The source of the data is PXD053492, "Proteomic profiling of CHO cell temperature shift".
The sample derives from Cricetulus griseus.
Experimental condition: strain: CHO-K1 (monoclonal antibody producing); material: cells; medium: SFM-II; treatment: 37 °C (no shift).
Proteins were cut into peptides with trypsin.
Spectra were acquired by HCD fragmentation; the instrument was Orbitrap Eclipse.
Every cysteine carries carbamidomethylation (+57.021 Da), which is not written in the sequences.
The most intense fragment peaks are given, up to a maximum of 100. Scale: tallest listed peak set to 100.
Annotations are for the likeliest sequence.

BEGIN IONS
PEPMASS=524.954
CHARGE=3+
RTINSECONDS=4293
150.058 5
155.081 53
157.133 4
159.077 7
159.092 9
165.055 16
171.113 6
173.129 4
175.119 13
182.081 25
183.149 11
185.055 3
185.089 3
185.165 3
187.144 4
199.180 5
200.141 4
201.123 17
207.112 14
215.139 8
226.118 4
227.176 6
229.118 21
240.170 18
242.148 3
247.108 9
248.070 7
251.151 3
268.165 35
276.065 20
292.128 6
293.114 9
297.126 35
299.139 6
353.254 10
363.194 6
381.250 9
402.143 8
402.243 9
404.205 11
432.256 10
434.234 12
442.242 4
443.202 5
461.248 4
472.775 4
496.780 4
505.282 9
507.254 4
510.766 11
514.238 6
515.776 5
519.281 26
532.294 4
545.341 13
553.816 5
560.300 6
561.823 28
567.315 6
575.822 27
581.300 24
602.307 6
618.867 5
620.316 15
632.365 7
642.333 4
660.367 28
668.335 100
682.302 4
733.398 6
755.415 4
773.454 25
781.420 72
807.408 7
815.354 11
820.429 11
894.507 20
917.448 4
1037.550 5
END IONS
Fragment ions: y1 +Y at 182.08, b2 +SA at 159.08, b4 +FH at 443.20, b5 +A at 514.24, b6 +K at 642.33, b8++ +PQ at 434.23, b10 +GL at 1037.55, b10++ at 519.28, b11++ +I at 575.82, b12++ +L at 632.37, y2-H2O at 292.13, y2-NH3 at 293.11, b10-NH3++ at 510.77, b11-NH3++ at 567.32
Top candidate: SAFHAKPQGLILQY, strong
Mods: none; Formula: C74H113N19O19; Calculated monoisotopic mass: 1571.8460 Da; From protein: Phosphoacetylglucosamine mutase (Pgm3, G3GTC9); Location: 10-23; Species: Cricetulus griseus; Peptide ends: one end was not made by the enzyme